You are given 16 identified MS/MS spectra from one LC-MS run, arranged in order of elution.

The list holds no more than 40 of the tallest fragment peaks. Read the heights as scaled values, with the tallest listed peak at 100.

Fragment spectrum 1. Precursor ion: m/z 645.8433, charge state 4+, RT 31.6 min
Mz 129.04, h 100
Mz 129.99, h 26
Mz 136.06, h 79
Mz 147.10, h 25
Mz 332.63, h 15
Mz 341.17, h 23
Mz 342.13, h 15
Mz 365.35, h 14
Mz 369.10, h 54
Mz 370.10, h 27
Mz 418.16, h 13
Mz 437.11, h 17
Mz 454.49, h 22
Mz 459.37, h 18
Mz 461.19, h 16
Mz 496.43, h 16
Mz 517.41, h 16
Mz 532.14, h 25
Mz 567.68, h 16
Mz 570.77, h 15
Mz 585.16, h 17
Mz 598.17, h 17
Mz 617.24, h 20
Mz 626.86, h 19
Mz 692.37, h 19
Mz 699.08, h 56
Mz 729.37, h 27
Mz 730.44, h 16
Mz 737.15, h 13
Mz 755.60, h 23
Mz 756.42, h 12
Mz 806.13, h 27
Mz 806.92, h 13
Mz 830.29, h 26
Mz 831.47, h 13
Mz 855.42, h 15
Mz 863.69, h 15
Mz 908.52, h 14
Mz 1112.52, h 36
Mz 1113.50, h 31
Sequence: VKETAYYDTLGVKPNATPDEIKK
Est. probability: 99%
Calculated monoisotopic mass: 2579.3483 Da
Precursor mass error: -1.6 ppm
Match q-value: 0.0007
Matched peaks: 147.10 -> y1, 517.41 -> y4, 729.37 -> y6, 365.35 -> y6²⁺, 830.29 -> y7, 1112.52 -> y10, 699.08 -> y13²⁺, 755.60 -> y14²⁺, 806.13 -> y15²⁺, 863.69 -> y16²⁺, 692.37 -> b6, 855.42 -> b7, 129.04 -> y1-H2O, 136.06 -> imm(Y), 730.44 -> y6 isotope, 831.47 -> y7 isotope, 1113.50 -> y10 isotope

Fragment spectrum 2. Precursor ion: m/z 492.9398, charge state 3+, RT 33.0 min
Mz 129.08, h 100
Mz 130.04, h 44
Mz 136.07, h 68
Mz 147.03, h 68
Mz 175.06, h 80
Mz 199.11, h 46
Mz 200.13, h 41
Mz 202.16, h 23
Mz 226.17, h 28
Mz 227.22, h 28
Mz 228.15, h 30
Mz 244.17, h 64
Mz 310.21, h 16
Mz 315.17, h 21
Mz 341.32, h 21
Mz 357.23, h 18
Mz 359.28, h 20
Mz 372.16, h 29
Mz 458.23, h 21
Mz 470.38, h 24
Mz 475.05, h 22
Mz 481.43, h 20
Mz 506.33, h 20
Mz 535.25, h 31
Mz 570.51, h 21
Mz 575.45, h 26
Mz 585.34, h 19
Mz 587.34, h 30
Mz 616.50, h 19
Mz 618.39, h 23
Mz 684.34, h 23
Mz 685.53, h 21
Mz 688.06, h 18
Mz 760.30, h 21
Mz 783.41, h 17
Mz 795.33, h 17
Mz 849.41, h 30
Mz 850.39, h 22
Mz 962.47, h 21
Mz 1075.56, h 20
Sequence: SSNILLDQAYKPK
Est. probability: 99%
Calculated monoisotopic mass: 1475.7984 Da
Precursor mass error: -0.6 ppm
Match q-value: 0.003
Matched peaks: 147.03 -> y1, 244.17 -> y2, 372.16 -> y3, 535.25 -> y4, 849.41 -> y7, 962.47 -> y8, 1075.56 -> y9, 175.06 -> b2, 315.17 -> b6²⁺, 129.08 -> y1-H2O, 226.17 -> y2-H2O, 359.28 -> y9³⁺ or y6-NH3²⁺, 136.07 -> imm(Y)

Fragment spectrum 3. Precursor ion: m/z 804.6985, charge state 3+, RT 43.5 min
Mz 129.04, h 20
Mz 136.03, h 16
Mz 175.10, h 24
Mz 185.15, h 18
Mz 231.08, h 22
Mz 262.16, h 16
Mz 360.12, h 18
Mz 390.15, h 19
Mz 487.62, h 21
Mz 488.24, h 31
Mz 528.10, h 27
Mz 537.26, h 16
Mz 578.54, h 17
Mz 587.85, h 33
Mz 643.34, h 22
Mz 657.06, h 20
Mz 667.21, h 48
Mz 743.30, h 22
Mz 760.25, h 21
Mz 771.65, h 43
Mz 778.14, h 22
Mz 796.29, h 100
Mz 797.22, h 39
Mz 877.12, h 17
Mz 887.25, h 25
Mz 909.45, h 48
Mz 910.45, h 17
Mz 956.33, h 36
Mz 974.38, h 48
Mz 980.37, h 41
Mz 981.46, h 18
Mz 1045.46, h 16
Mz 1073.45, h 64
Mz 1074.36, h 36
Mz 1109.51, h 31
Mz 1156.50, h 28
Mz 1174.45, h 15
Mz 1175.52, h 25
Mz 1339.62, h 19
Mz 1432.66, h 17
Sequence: REIEEDDSVTEEAIENYNTR
Est. probability: 99%
Calculated monoisotopic mass: 2411.0725 Da
Precursor mass error: +0.5 ppm
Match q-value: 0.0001
Matched peaks: 175.10 -> y1, 390.15 -> y3, 667.21 -> y5, 796.29 -> y6, 909.45 -> y7, 980.37 -> y8, 1109.51 -> y9, 1339.62 -> y11, 887.25 -> b7, 974.38 -> b8, 487.62 -> b8²⁺, 1073.45 -> b9, 537.26 -> b9²⁺, 1174.45 -> b10, 587.85 -> b10²⁺, 1432.66 -> b12, 956.33 -> b8-H2O, 1156.50 -> b10-H2O, 643.34 -> b11-H2O²⁺, 743.30 -> b13-H2O²⁺, 129.04 -> a1, 1045.46 -> a9, 528.10 -> b4 or b9-H2O²⁺, 136.03 -> imm(Y), 797.22 -> y6 isotope, 910.45 -> y7 isotope, 981.46 -> y8 isotope, 1074.36 -> b9 isotope

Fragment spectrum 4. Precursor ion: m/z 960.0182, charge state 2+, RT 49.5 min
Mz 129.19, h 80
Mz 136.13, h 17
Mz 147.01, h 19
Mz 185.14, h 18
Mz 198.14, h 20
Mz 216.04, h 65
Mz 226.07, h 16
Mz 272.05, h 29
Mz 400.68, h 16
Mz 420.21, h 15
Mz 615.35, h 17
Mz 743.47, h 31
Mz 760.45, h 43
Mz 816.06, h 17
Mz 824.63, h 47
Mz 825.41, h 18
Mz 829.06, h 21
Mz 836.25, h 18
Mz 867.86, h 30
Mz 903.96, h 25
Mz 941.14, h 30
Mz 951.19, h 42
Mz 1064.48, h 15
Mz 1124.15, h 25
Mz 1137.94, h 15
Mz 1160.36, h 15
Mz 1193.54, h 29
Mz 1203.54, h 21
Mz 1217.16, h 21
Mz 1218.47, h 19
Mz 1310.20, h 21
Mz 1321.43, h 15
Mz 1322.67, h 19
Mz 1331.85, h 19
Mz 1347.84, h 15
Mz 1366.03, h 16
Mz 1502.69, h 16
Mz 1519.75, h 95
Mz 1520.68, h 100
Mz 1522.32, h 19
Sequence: LASKPTQDGYDSAALLLR
Est. probability: 90%
Calculated monoisotopic mass: 1918.0160 Da
Precursor mass error: +3.1 ppm
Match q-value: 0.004
Matched peaks: 743.47 -> y7, 1193.54 -> y11, 1321.43 -> y12, 1519.75 -> y14, 760.45 -> y14²⁺, 824.63 -> y15²⁺, 867.86 -> y16²⁺, 903.96 -> y17²⁺, 185.14 -> b2, 272.05 -> b3, 1502.69 -> y14-NH3, 951.19 -> precursor-H2O²⁺, 136.13 -> imm(Y), 1520.68 -> y14 isotope

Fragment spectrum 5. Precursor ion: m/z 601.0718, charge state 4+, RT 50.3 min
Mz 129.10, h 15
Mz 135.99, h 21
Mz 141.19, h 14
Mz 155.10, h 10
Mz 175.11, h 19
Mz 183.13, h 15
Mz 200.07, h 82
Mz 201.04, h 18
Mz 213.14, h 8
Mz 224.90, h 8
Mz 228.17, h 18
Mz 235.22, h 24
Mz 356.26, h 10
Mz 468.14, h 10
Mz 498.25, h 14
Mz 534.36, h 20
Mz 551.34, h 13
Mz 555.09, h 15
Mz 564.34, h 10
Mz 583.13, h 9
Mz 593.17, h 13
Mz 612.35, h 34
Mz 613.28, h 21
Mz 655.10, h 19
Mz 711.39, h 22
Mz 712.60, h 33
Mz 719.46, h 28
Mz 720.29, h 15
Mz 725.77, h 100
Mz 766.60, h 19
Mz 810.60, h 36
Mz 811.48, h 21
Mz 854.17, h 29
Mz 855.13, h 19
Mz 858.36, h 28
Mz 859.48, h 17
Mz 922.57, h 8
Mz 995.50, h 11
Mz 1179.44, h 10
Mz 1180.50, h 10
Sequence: NISNEHSPVDLEAHFVPLVKR
Est. probability: 99%
Calculated monoisotopic mass: 2400.2550 Da
Precursor mass error: +1.3 ppm
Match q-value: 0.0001
Matched peaks: 175.11 -> y1, 612.35 -> y5, 711.39 -> y6, 356.26 -> y6²⁺, 858.36 -> y7, 995.50 -> y8, 655.10 -> y11²⁺, 712.60 -> y12²⁺, 810.60 -> y14²⁺, 854.17 -> y15²⁺, 922.57 -> y16²⁺, 725.77 -> y19³⁺, 228.17 -> b2, 200.07 -> a2, 498.25 -> y4-NH3 or y8²⁺, 859.48 -> y7 isotope

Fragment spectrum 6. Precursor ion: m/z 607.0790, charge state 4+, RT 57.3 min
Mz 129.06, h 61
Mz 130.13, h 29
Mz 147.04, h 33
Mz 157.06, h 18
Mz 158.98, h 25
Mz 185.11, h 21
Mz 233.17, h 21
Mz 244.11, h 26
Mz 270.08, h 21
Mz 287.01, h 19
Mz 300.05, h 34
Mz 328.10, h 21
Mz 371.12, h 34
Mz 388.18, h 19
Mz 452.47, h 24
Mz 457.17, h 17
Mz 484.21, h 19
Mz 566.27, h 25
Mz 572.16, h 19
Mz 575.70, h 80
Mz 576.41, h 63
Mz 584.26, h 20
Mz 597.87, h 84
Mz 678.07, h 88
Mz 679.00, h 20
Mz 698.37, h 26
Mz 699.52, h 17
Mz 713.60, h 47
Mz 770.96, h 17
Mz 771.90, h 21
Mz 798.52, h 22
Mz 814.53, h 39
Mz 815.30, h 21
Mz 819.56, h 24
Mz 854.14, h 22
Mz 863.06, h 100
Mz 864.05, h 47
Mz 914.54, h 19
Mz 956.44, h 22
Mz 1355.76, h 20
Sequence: GTGVVTSVPSDAPDDIAALRDLKK
Est. probability: 90%
Calculated monoisotopic mass: 2424.2860 Da
Precursor mass error: +0.4 ppm
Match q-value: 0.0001
Matched peaks: 147.04 -> y1, 388.18 -> y3, 914.54 -> y8, 572.16 -> y10²⁺, 678.07 -> y12²⁺, 452.47 -> y12³⁺, 713.60 -> y13²⁺, 770.96 -> y14²⁺, 814.53 -> y15²⁺, 863.06 -> y16²⁺, 956.44 -> y18²⁺, 158.98 -> b2, 798.52 -> b9, 129.06 -> y1-H2O, 854.14 -> y16-H2O²⁺, 584.26 -> b7-H2O, 575.70 -> y16³⁺ or b13-H2O²⁺

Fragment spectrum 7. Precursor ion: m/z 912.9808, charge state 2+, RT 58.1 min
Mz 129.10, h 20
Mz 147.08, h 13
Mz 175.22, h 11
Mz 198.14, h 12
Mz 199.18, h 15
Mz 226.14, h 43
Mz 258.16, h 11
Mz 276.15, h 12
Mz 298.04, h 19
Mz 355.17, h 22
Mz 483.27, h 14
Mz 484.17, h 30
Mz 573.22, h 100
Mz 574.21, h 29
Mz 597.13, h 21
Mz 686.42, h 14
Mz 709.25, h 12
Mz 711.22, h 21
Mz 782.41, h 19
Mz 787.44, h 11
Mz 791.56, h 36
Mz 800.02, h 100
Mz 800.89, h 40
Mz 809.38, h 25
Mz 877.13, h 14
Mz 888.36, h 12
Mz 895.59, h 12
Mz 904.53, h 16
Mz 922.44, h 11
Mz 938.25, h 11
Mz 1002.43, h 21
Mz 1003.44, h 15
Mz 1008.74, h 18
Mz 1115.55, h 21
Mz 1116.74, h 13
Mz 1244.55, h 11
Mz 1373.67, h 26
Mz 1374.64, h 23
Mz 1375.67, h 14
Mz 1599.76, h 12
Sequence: LLPQEELNTTLPAEEK
Est. probability: 99%
Calculated monoisotopic mass: 1823.9517 Da
Precursor mass error: -2.5 ppm
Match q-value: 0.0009
Matched peaks: 147.08 -> y1, 276.15 -> y2, 573.22 -> y5, 686.42 -> y6, 787.44 -> y7, 888.36 -> y8, 1002.43 -> y9, 1115.55 -> y10, 1244.55 -> y11, 1373.67 -> y12, 800.02 -> y14²⁺, 129.10 -> y1-H2O, 258.16 -> y2-H2O, 199.18 -> a2, 574.21 -> y5 isotope, 1003.44 -> y9 isotope, 1116.74 -> y10 isotope, 1374.64 -> y12 isotope

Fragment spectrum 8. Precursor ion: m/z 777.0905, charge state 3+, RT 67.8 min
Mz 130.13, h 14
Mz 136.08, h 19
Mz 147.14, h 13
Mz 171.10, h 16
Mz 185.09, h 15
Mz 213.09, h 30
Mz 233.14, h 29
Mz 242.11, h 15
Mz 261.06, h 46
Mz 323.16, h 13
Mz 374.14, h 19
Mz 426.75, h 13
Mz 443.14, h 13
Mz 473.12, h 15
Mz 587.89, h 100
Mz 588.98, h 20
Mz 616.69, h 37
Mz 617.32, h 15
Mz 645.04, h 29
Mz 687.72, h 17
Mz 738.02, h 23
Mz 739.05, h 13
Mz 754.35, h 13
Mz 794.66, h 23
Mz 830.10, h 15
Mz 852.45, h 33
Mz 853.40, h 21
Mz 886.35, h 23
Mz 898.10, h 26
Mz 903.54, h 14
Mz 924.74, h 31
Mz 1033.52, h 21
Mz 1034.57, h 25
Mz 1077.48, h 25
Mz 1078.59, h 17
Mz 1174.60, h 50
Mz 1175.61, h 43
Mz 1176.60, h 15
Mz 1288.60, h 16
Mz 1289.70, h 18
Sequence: LGVPDPYLSVNPPQPHVSALTK
Est. probability: 90%
Calculated monoisotopic mass: 2328.2478 Da
Precursor mass error: +0.8 ppm
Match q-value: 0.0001
Matched peaks: 147.14 -> y1, 852.45 -> y8, 426.75 -> y8²⁺, 1077.48 -> y10, 1174.60 -> y11, 587.89 -> y11²⁺, 1288.60 -> y12, 645.04 -> y12²⁺, 738.02 -> y14²⁺, 794.66 -> y15²⁺, 924.74 -> y17²⁺, 616.69 -> y17³⁺, 687.72 -> y19³⁺, 171.10 -> b2, 130.13 -> y1-NH3, 242.11 -> a3, 136.08 -> imm(Y), 853.40 -> y8 isotope, 1078.59 -> y10 isotope, 1175.61 -> y11 isotope

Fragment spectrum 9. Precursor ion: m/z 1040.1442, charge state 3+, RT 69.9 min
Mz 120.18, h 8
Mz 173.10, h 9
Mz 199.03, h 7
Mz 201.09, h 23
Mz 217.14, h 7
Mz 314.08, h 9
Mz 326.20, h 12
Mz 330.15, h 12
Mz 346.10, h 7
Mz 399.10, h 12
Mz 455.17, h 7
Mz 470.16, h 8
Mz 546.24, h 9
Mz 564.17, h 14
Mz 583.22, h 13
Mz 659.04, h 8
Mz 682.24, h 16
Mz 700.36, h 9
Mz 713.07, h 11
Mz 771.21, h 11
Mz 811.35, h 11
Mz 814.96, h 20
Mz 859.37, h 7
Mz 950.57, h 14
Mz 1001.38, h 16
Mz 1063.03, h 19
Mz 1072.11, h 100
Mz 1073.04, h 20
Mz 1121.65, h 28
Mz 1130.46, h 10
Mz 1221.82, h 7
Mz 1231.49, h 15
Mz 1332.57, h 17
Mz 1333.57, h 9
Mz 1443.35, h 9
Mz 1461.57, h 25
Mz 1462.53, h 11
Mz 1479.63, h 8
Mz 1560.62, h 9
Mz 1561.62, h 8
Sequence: EAFSEIEAVPVEEQVETTETEATEEHGK
Est. probability: 99%
Calculated monoisotopic mass: 3117.4150 Da
Precursor mass error: -1.3 ppm
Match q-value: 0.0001
Matched peaks: 470.16 -> y4, 700.36 -> y6, 771.21 -> y7, 1001.38 -> y9, 1130.46 -> y10, 1231.49 -> y11, 1332.57 -> y12, 1461.57 -> y13, 1560.62 -> y14, 1072.11 -> y19²⁺, 1121.65 -> y20²⁺, 1221.82 -> y22²⁺, 814.96 -> y22³⁺, 201.09 -> b2, 564.17 -> b5, 682.24 -> y6-H2O, 1063.03 -> y19-H2O²⁺, 330.15 -> b3-H2O, 546.24 -> b5-H2O, 859.37 -> b8-H2O, 173.10 -> a2, 120.18 -> imm(F), 1333.57 -> y12 isotope, 1462.53 -> y13 isotope, 1561.62 -> y14 isotope

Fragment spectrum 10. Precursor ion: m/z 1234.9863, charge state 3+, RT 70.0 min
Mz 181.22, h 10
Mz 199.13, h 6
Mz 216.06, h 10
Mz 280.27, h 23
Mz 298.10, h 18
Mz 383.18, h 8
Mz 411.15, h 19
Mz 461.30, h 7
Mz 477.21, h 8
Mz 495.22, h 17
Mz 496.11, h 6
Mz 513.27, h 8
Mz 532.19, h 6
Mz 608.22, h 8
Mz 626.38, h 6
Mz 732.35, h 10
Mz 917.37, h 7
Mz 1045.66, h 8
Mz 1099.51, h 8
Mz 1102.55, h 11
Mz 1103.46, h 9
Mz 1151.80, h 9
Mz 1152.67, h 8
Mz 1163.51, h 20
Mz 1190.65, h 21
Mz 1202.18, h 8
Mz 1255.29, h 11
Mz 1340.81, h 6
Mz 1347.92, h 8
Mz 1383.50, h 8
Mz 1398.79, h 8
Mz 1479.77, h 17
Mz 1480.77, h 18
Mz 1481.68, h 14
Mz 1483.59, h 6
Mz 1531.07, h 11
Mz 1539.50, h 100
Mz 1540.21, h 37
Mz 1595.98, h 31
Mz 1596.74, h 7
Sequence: SQPTVIPSQASVQPNRPFAVEAPQAPSSVSIASVQK
Est. probability: 90%
Calculated monoisotopic mass: 3701.9377 Da
Precursor mass error: -0.2 ppm
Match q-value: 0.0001
Matched peaks: 461.30 -> y4, 532.19 -> y5, 732.35 -> y7, 1102.55 -> y11, 1398.79 -> y14, 1190.65 -> y23²⁺, 1347.92 -> y26²⁺, 1383.50 -> y27²⁺, 1539.50 -> y30²⁺, 1595.98 -> y31²⁺, 1163.51 -> y34³⁺, 216.06 -> b2, 513.27 -> b5, 626.38 -> b6, 199.13 -> b2-NH3, 495.22 -> b5-H2O, 608.22 -> b6-H2O, 1340.81 -> b26-H2O²⁺, 1103.46 -> y11 isotope

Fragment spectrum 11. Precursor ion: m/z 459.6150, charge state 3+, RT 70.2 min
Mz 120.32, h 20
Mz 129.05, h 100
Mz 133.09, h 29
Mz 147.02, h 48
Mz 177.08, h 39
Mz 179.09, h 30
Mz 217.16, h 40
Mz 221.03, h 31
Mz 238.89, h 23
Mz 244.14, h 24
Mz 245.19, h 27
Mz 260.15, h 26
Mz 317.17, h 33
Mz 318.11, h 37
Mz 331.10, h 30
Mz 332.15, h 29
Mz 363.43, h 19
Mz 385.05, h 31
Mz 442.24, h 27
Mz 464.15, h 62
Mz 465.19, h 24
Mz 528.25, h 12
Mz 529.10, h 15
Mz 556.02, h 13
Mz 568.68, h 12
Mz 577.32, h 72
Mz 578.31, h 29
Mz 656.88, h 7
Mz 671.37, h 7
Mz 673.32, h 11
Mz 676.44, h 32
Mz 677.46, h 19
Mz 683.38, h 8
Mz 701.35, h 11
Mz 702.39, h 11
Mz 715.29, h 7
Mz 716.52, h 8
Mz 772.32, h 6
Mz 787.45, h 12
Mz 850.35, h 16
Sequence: KIPFSQVIFGLK
Est. probability: 99%
Calculated monoisotopic mass: 1375.8228 Da
Precursor mass error: +0.3 ppm
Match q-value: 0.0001
Matched peaks: 147.02 -> y1, 260.15 -> y2, 317.17 -> y3, 464.15 -> y4, 577.32 -> y5, 676.44 -> y6, 568.68 -> y10²⁺, 244.14 -> b4²⁺, 701.35 -> b6, 129.05 -> y1-H2O, 787.45 -> y7-NH3, 683.38 -> b6-H2O, 465.19 -> y4 isotope, 578.31 -> y5 isotope

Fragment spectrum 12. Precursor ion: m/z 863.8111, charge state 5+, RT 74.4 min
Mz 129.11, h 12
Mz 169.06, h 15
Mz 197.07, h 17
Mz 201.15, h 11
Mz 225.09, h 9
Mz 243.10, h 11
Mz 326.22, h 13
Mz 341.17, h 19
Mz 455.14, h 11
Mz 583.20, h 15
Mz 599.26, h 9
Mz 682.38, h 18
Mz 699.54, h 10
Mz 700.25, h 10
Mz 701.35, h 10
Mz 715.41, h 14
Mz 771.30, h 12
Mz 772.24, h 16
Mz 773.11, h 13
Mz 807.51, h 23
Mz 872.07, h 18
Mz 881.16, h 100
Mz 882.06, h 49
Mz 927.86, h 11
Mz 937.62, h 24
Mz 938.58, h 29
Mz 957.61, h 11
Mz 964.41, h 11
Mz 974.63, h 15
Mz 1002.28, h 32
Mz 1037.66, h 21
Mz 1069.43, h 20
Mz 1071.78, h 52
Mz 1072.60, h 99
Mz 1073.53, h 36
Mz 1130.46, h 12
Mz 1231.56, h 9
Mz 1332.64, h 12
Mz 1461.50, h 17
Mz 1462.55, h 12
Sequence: GGSGPRNWGSIKEAFSEIEAVPVEEQVETTETEATEEHGK
Est. probability: 90%
Calculated monoisotopic mass: 4314.0200 Da
Precursor mass error: -0.2 ppm
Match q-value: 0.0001
Matched peaks: 341.17 -> y3, 599.26 -> y5, 700.25 -> y6, 771.30 -> y7, 1130.46 -> y10, 1231.56 -> y11, 1332.64 -> y12, 1461.50 -> y13, 1071.78 -> y19²⁺, 1069.43 -> b11, 699.54 -> b14²⁺, 881.16 -> b17²⁺, 937.62 -> b18²⁺, 1002.28 -> b19²⁺, 1037.66 -> b20²⁺, 129.11 -> y1-H2O, 682.38 -> y6-H2O, 1462.55 -> y13 isotope

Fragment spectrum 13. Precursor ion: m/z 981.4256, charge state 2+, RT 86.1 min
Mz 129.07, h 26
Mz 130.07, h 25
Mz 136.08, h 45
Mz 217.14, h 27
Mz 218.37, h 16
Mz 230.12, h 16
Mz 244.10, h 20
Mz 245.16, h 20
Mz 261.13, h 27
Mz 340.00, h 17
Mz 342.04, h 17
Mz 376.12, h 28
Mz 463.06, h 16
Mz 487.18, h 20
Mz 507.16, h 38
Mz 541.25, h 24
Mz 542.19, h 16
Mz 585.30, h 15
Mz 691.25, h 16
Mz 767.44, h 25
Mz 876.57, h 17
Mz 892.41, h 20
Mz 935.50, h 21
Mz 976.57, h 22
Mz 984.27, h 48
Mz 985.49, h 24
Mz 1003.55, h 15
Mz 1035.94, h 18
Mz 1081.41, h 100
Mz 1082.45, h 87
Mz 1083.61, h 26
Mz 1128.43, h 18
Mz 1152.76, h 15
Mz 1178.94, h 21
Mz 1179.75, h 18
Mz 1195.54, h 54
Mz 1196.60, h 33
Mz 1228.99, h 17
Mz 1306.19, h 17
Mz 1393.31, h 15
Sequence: MLFDMENPPSEEYFGR
Est. probability: 90%
Calculated monoisotopic mass: 1960.8335 Da
Precursor mass error: +1.6 ppm
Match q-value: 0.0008
Matched peaks: 984.27 -> y8, 1081.41 -> y9, 541.25 -> y9²⁺, 1195.54 -> y10, 507.16 -> b4, 767.44 -> b6, 217.14 -> a2, 136.08 -> imm(Y), 1082.45 -> y9 isotope, 1196.60 -> y10 isotope

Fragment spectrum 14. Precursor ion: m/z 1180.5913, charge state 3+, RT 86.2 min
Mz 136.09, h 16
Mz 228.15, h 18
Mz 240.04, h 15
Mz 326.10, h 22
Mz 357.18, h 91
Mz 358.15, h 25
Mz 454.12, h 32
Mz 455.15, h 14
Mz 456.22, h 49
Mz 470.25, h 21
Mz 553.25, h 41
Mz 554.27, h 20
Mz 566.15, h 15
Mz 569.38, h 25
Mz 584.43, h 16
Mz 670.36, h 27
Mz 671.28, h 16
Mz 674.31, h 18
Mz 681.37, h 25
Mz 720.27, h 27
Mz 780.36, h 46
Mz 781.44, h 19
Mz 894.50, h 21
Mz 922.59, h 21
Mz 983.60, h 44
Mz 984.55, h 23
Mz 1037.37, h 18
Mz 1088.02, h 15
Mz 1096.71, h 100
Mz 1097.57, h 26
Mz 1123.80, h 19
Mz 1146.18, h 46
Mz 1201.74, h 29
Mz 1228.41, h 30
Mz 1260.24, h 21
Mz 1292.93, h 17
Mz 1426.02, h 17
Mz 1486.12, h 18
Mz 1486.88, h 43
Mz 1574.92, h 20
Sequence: VEQVLPVEQVQVPEPEISELEMDDHPVAQQK
Est. probability: 90%
Calculated monoisotopic mass: 3538.7501 Da
Precursor mass error: +0.5 ppm
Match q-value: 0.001
Matched peaks: 670.36 -> y6, 922.59 -> y8, 1037.37 -> y9, 983.60 -> y17²⁺, 1096.71 -> y19²⁺, 1146.18 -> y20²⁺, 1486.12 -> y26²⁺, 357.18 -> b3, 456.22 -> b4, 569.38 -> b5, 894.50 -> b8, 1574.92 -> b14, 358.15 -> b3 isotope, 671.28 -> y6 isotope

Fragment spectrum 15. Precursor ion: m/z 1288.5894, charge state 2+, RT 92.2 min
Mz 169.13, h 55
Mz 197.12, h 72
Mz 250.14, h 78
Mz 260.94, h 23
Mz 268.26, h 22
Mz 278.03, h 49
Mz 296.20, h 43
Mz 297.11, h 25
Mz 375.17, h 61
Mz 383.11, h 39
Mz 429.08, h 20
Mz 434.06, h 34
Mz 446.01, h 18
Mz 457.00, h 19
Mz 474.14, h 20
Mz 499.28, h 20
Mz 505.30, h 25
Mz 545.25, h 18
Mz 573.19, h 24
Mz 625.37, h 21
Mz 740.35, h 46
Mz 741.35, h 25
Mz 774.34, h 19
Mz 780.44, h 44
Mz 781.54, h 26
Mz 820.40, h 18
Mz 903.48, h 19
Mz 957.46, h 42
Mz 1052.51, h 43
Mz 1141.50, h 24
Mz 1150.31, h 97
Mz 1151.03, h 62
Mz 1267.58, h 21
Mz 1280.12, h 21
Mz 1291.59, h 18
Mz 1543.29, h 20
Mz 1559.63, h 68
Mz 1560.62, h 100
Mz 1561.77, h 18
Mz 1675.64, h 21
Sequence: NYPVVSIEDPFDQDHWEAWTK
Est. probability: 90%
Calculated monoisotopic mass: 2575.1656 Da
Precursor mass error: -0.5 ppm
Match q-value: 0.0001
Matched peaks: 434.06 -> y3, 505.30 -> y4, 820.40 -> y6, 957.46 -> y7, 1559.63 -> y12, 780.44 -> y12²⁺, 1150.31 -> y19²⁺, 278.03 -> b2, 375.17 -> b3, 474.14 -> b4, 573.19 -> b5, 260.94 -> b2-NH3, 457.00 -> b4-NH3, 250.14 -> a2, 446.01 -> a4, 545.25 -> a5

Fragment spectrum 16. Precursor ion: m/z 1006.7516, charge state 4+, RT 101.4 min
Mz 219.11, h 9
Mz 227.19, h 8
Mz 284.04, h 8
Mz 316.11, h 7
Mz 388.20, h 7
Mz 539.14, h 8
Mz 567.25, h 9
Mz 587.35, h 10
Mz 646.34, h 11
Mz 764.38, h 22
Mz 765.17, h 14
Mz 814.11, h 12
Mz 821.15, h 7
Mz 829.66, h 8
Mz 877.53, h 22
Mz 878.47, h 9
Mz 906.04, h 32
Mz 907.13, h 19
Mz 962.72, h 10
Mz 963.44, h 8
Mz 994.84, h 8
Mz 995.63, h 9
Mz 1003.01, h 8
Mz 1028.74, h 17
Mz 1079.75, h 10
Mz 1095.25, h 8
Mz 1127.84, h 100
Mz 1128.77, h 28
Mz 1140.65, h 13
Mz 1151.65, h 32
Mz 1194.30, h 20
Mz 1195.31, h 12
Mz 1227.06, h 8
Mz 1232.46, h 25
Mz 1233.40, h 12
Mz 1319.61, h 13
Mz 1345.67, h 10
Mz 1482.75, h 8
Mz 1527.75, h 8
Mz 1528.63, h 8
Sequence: GSGQDEAPSLVSSRPLTALSFLGPEPEDLEDLYSRYK
Est. probability: 90%
Calculated monoisotopic mass: 4022.9749 Da
Precursor mass error: +0.6 ppm
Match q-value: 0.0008
Matched peaks: 1527.75 -> y12, 764.38 -> y12²⁺, 906.04 -> y15²⁺, 962.72 -> y16²⁺, 1079.75 -> y18²⁺, 1095.25 -> y29³⁺, 1194.30 -> y32³⁺, 1232.46 -> y33³⁺, 877.53 -> b18²⁺ or y14²⁺, 1528.63 -> y12 isotope

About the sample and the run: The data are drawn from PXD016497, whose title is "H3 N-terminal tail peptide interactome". The sample was sourced from Xenopus laevis. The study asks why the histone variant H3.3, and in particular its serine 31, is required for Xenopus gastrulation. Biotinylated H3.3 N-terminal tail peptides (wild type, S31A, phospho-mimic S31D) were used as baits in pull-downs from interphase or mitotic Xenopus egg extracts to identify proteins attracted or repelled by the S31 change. Sample conditions: material: egg extract; extract: biotinylated H3.3 N-terminal tail peptide pull-down, streptavidin beads. Protease used: trypsin. Spectra from Orbitrap Fusion, fragmentation method HCD. Low-resolution MS/MS; allow 0.5 m/z on fragment masses.